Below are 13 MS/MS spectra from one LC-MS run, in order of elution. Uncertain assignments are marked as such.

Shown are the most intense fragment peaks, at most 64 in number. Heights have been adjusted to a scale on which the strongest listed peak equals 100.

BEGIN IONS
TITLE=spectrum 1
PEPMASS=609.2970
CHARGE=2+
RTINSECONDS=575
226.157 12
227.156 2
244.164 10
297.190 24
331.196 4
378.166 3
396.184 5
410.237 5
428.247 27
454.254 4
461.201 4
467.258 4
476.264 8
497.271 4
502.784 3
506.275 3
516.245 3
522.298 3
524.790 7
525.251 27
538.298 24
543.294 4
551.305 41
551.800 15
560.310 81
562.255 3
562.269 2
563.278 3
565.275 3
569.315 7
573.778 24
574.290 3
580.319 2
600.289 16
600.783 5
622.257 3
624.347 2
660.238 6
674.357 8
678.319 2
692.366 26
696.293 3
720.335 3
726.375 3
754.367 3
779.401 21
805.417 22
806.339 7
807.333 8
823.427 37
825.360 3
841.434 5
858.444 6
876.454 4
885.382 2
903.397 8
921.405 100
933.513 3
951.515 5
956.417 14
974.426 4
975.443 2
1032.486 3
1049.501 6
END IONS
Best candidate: APKPQTS(ph)PSPK 90%; or APKPQT(ph)SPSPK 5%
Bonds covered: 7 of 10
Taxon: Homo sapiens
Observed mass: 1216.579 Da
Explained peaks (top candidate): y2 244.164, y3 331.196, y4 428.247, y6 696.293, y8 921.405, y8^2 461.201, y9 1049.501, y9^2 525.251, y10^2 573.778, b3 297.190, b5 522.298, b9 974.426, y4-H2O 410.237, y5-H3PO4 497.271, y7-H3PO4 726.375, y7-H2O 806.339, y8-H3PO4 823.427, y8-H2O 903.397, y9-H3PO4 951.515, y9-H3PO4^2 476.264, y9-H2O^2 516.245, y10-H3PO4^2 524.790, b7-H3PO4 692.366, b9-H3PO4 876.454, b9-H2O 956.417, precursor-H3PO4^2 560.310, precursor-H2O^2 600.289, precursor-NH3^2 600.783

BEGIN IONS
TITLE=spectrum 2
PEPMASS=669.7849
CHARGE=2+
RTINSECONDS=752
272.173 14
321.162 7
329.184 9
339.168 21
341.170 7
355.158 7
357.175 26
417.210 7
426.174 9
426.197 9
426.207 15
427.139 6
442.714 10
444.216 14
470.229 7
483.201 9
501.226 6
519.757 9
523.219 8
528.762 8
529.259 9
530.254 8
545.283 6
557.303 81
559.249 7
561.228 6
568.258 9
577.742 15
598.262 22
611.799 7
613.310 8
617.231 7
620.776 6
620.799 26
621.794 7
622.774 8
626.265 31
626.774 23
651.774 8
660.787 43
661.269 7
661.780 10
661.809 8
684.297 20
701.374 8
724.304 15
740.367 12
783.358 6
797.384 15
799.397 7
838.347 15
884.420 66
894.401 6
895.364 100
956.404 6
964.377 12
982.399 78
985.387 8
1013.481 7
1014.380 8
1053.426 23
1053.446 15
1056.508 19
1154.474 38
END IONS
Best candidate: SPTASGGGS(ph)PTSPR 98%
Bonds covered: 9 of 13
Taxon: Homo sapiens
Observed mass: 1337.555 Da
Explained peaks: y2 272.173, y5 557.303, y6 724.304, y8 838.347, y9 895.364, y10 982.399, y11 1053.446, y12 1154.474, y12^2 577.742, y13^2 626.265, b4 357.175, b5 444.216, b6 501.226, y8-H3PO4 740.367, y9-H3PO4 797.384, y10-H3PO4 884.420, y10-H2O 964.377, y10-H3PO4^2 442.714, y12-H3PO4 1056.508, y12-H3PO4^2 528.762, b4-H2O 339.168, b5-H2O 426.197, b9-H3PO4 684.297, a4 329.184, precursor-H3PO4^2 620.799, precursor-H2O^2 660.787, precursor-NH3^2 661.269, y12-H3PO4^2 13C 529.259

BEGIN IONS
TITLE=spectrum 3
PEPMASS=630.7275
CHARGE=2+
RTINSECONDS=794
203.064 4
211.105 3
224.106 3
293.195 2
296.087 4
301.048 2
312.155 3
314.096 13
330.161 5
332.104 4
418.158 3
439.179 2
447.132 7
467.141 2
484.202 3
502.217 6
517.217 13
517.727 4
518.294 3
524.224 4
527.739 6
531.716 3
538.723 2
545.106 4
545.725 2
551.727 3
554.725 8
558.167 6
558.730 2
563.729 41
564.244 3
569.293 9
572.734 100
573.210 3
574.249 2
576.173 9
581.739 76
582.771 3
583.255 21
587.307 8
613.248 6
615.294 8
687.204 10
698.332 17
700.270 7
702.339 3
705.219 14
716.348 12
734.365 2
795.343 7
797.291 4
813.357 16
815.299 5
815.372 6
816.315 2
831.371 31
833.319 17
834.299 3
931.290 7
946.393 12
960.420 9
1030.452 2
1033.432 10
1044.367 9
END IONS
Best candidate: ESLKEEDES(ph)D 99%
Bonds covered: 6 of 9
Taxon: Homo sapiens
Observed mass: 1259.440 Da
Explained peaks: y2 301.048, y4 545.106, y7 931.290, y8 1044.367, b3 330.161, b5 587.307, b6 716.348, b7 831.371, b8 960.420, y2-H3PO4 203.064, y3-H3PO4 332.104, y4-H3PO4 447.132, y5-H3PO4 576.173, y6-H3PO4 705.219, y7-H3PO4 833.319, y8-H3PO4 946.393, y9-H3PO4 1033.432, y9-H3PO4^2 517.217, b3-H2O 312.155, b5-H2O 569.293, b6-H2O 698.332, b7-H2O 813.357, precursor-H3PO4^2 581.739, int KEED 502.217

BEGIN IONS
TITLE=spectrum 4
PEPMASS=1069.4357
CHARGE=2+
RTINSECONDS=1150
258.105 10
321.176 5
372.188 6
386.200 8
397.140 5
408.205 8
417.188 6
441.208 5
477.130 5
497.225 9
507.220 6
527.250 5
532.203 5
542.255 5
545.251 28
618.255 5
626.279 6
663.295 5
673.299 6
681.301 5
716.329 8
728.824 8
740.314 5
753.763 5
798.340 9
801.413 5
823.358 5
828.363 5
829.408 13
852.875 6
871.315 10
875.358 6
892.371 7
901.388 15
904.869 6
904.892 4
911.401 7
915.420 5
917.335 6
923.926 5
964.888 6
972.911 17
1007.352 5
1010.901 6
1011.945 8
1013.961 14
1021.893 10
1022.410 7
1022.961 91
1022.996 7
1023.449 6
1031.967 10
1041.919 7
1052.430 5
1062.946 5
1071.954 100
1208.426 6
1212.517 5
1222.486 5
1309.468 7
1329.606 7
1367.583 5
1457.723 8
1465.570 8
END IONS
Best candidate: SSIQEQGVTSNTSDS(ph)ESSSK 40%; or SSIQEQGVTSNTS(ph)DSESSSK 30%; or SSIQEQGVTSNT(ph)SDSESSSK 10%; or other 20%
Observed mass: 2136.857 Da
Explained peaks (top candidate): y3 321.176, y4 408.205, y9 1007.352, y11 1208.426, y12 1309.468, y14 1465.570, b5 545.251, b8 829.408, y14-H3PO4 1367.583, b5-H2O 527.250, a8 801.413

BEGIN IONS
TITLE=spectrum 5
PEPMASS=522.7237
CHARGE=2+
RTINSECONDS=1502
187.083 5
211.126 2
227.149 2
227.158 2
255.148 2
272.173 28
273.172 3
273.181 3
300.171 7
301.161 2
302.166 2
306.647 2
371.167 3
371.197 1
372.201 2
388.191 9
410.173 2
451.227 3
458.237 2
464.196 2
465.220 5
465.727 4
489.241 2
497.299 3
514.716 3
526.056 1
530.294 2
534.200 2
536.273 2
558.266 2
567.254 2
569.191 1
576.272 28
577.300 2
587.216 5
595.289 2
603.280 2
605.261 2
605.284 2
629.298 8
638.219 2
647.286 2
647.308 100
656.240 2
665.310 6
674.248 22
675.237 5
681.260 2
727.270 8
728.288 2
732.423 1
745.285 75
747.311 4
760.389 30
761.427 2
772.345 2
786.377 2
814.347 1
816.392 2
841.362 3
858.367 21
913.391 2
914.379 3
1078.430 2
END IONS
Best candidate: no peptide assigned
Observed mass: 1043.433 Da

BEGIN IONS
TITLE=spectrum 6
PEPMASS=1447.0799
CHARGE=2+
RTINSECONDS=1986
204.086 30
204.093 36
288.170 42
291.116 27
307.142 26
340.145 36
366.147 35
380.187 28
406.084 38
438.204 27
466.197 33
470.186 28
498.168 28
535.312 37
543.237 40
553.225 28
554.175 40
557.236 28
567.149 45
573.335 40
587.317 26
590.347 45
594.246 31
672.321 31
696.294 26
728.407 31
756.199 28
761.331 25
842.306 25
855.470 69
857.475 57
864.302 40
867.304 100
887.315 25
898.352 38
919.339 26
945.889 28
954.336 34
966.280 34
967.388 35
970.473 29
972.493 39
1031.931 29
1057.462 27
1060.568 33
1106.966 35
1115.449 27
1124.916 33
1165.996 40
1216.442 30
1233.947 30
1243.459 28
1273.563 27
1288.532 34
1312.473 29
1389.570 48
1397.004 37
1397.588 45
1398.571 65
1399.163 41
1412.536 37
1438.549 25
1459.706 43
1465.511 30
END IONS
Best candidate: YS(ph)DTTDSDPENEPFDEDQHTQITK picked at isotope +1 30%; or YSDTTDS(ph)DPENEPFDEDQHTQITK picked at isotope +1 20%; or YSDT(ph)TDSDPENEPFDEDQHTQITK picked at isotope +1 5%; or other 45%
Observed mass: 2892.145 Da (M+1 peak)
Explained peaks (top candidate): y5 590.347, y7 855.470, y5-NH3 573.335, b8-H3PO4 867.304, precursor-H3PO4^2 1397.588

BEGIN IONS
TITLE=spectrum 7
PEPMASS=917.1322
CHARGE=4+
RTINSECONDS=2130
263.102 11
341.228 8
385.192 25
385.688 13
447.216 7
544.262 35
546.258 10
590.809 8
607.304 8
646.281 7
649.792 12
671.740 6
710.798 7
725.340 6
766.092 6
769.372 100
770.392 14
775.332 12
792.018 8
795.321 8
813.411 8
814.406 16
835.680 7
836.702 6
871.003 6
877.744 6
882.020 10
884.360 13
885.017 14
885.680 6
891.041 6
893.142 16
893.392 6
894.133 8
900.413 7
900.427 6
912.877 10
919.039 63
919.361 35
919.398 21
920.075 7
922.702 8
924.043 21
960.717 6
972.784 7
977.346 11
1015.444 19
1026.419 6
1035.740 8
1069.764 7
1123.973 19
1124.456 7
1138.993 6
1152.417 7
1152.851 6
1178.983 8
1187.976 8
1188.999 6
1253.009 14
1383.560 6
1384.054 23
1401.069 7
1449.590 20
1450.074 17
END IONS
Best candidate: GSGEKPVSAPGDDTESLHS(ph)QGEEEFDMPQPPHGH 40%; or GSGEKPVSAPGDDTES(ph)LHSQGEEEFDMPQPPHGH 35%; or GSGEKPVSAPGDDT(ph)ESLHSQGEEEFDMPQPPHGH 10%; or other 15%
Taxon: Homo sapiens
Observed mass: 3664.500 Da
Explained peaks (top candidate): y4 447.216, y5 544.262, y7 769.372, y7^2 385.192, y8 900.413, y9 1015.444, y11^2 646.281, y12^2 710.798, y13^2 775.332, y24^3 919.361, y29^3 1069.764, b9 813.411, b14^2 649.792, b23^2 1187.976, b25^3 884.360, b26^2 1383.560, b26^3 922.702, y14-NH3^2 795.321, b8-NH3 725.340, b23-H3PO4^2 1138.993, b23-H2O^2 1178.983, precursor-NH3^4 912.877, int FD 263.102

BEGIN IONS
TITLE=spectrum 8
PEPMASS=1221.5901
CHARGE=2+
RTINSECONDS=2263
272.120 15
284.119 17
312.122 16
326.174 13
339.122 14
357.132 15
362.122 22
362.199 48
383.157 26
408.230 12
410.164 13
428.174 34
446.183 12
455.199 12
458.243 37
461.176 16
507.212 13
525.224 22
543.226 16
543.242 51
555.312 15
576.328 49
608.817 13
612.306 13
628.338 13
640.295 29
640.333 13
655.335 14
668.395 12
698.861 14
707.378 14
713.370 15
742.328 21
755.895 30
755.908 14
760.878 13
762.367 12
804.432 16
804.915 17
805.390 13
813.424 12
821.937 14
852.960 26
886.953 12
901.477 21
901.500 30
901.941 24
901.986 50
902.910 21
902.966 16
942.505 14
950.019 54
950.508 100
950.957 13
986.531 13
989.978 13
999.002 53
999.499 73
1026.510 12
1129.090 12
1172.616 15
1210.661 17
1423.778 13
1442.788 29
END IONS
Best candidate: SGETAPPPPSPVS(ph)EKPLDTISQK 75%; or SGETAPPPPS(ph)PVSEKPLDTISQK 10%
Taxon: Homo sapiens
Observed mass: 2441.166 Da
Explained peaks (top candidate): y3 362.199, y5 576.328, y7 804.432, y8 901.500, y16^2 901.941, y18^2 999.002, b5 446.183, b6 543.242, b7 640.295, y13-H3PO4 1423.778, y14-H3PO4^2 755.908, y16-H3PO4^2 852.960, y17-H3PO4^2 901.477, y18-H3PO4^2 950.019, y18-H2O^2 989.978, y22-H3PO4^2 1129.090, b4-H2O 357.132, b5-H2O 428.174, b6-H2O 525.224, precursor-H3PO4^2 1172.616, y18^2 13C 999.499

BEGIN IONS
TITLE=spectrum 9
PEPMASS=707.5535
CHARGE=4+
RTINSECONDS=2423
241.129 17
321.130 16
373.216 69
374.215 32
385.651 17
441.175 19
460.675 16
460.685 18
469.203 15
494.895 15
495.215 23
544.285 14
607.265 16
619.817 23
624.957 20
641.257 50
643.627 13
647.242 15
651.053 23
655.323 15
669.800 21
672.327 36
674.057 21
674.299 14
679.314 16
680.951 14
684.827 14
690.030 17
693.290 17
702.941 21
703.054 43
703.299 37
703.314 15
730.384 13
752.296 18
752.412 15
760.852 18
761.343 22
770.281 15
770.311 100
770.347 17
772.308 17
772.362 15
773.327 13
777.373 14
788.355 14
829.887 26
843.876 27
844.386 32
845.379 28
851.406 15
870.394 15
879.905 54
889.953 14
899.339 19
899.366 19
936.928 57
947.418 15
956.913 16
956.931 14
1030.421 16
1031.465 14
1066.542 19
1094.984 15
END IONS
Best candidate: LHDELEKEPFEDGFANGEEST(ph)PTR 65%; or LHDELEKEPFEDGFANGEES(ph)TPTR 15%; or other 20%
Observed mass: 2826.185 Da
Explained peaks (top candidate): y3 373.216, y5 641.257, y5^2 321.130, y6 770.311, y6^2 385.651, y7 899.339, b4 495.215, b10^2 619.817, b12^3 494.895, b13^2 770.347, b14^2 843.876, b17^3 643.627, y6-H3PO4 672.327, y6-H2O 752.296, y7-H2O^2 441.175, b13-H2O^2 761.343, b15-H2O^2 870.394, precursor-H2O^4 703.054, precursor-NH3^4 703.299

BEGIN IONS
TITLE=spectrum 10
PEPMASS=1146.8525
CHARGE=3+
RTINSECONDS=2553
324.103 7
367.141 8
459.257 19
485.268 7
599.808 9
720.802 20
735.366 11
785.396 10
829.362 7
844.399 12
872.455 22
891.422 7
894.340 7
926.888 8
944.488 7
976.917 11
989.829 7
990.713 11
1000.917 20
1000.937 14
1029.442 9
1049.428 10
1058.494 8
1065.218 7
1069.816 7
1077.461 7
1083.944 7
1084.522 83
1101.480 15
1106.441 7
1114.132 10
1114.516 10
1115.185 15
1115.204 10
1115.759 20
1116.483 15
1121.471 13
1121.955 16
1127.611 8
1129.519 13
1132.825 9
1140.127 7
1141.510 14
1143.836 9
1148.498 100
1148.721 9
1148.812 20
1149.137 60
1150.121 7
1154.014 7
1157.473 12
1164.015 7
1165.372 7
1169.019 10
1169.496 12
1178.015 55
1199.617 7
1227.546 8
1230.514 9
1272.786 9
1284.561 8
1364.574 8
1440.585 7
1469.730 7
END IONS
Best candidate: TLENKEEGS(ph)LSDTEADAVSGQLPDPTTNPSAGK 30%; or TLENKEEGSLS(ph)DTEADAVSGQLPDPTTNPSAGK 15%; or T(ph)LENKEEGSLSDTEADAVSGQLPDPTTNPSAGK 5%; or TLENKEEGSLSDT(ph)EADAVSGQLPDPTTNPSAGK 5%; or other 45%
Observed mass: 3437.536 Da
Explained peaks (top candidate): y5 459.257, y9 872.455, y11 1084.522, y15 1469.730, y15^2 735.366, y23^2 1129.519, b7 844.399, b21^2 1121.471, b22^2 1178.015, b17-H2O^2 926.888, b18-NH3^2 976.917, b22-H2O^2 1169.019, b22-NH3^2 1169.496, int LENK 485.268

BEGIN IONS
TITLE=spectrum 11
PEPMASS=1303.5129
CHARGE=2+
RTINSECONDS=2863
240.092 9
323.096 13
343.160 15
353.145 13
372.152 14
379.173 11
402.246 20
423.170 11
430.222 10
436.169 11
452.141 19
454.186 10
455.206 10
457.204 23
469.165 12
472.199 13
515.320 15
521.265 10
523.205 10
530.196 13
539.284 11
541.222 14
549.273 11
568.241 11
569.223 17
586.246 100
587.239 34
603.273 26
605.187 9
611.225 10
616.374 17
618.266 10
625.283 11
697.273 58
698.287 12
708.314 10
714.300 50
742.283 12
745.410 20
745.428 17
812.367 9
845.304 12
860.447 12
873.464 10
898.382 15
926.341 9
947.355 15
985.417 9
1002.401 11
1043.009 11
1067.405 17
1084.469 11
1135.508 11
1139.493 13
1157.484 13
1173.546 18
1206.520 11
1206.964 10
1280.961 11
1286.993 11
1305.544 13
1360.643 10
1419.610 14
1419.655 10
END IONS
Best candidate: NLDNEQPDYDMDS(ph)EDETLLNR 98%
Bonds covered: 7 of 20
Taxon: Homo sapiens
Observed mass: 2605.011 Da
Explained peaks: y3 402.246, y5 616.374, y7 860.447, b3 343.160, b4 457.204, b5 586.246, b6 714.300, y10-H3PO4 1173.546, y12-H3PO4 1419.610, b5-H2O 568.241, b5-NH3 569.223, b6-NH3 697.273, int NEQ 372.152

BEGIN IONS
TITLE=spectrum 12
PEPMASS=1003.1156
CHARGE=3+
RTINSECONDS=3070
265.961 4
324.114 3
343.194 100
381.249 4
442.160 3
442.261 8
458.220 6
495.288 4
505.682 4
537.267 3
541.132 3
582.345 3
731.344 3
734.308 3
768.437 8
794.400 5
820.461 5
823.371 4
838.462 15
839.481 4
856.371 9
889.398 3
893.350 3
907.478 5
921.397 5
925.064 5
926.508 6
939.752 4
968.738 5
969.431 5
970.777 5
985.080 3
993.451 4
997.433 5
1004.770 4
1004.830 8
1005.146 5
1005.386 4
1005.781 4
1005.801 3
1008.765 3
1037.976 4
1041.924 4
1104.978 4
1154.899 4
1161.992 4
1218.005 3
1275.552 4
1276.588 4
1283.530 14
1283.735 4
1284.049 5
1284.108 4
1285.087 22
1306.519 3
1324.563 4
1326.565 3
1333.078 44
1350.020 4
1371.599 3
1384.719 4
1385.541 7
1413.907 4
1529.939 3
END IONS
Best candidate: TLENPVLASPPKEDEDGAS(ph)EENYVPVQ 35%; or TLENPVLASPPKEDEDGASEENY(ph)VPVQ 15%; or TLENPVLAS(ph)PPKEDEDGASEENYVPVQ 10%; or other 40%
Observed mass: 3006.325 Da
Explained peaks (top candidate): y3 343.194, y4 442.261, y18^2 1041.924, y23^2 1275.552, y26^3 969.431, b4 458.220, b8 838.462, b23^2 1283.530, b24^2 1333.078, y22-H2O^2 1218.005, b5-H2O 537.267, b8-H2O 820.461, b9-H2O 907.478, b24-NH3^2 1324.563, precursor-NH3^3 997.433, int PVLA 381.249

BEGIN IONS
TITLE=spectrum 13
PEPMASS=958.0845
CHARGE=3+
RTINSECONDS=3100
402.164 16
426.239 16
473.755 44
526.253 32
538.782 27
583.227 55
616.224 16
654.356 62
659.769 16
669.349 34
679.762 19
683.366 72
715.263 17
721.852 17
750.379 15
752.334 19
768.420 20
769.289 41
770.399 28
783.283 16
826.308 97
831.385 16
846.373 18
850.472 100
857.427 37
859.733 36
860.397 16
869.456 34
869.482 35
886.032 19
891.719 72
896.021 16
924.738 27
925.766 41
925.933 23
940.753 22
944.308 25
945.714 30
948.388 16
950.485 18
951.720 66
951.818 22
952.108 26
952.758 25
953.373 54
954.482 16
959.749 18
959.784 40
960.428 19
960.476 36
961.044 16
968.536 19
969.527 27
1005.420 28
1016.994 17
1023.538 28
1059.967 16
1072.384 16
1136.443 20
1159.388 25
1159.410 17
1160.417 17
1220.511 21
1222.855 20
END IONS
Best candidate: SIPTNAVSVVSSVDSAQASDMGGES(ph)PGSR 75%; or SIPTNAVSVVSSVDSAQASDMGGESPGS(ph)R 10%
Taxon: Homo sapiens
Observed mass: 2871.232 Da
Explained peaks (top candidate): y5 583.227, y7 769.289, y8 826.308, y10 1072.384, y11 1159.410, y13^2 679.762, y14^2 715.263, b7 683.366, b8 770.399, b9 869.482, b10 968.536, precursor-H2O^3 952.108, int DSAQ 402.164, y11 13C 1160.417

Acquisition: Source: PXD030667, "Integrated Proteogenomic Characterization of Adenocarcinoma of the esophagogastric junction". Sample source (organism): Homo sapiens. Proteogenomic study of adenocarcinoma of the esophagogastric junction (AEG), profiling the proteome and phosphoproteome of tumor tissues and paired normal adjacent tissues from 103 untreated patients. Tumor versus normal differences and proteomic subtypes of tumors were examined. Enzymatic digestion was performed using trypsin. Instrument | autoflex.